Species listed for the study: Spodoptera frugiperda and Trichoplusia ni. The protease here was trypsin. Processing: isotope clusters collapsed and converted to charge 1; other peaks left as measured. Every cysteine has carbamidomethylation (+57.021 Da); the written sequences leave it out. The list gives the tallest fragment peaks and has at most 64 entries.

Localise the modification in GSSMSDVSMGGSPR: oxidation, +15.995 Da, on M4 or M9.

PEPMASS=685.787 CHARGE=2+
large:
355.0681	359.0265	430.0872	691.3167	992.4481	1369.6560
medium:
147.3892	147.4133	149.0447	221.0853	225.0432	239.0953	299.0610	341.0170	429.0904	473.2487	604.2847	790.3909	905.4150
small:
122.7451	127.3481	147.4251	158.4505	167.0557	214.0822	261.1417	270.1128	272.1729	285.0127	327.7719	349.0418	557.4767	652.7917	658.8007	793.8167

GSSM(+15.99)SDVSMGGSPR, with M4 as the site. Ion evidence (y7 at 691.3167, y8 at 790.3909 and y10 at 992.4481) fits M4, not M9.

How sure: almost certain
Annotated peaks:
- b3-H2O, 214.0822
- y2, 272.1729
- y5, 473.2487
- y6, 604.2847
- y7, 691.3167
- y8, 790.3909
- y9, 905.4150
- y10, 992.4481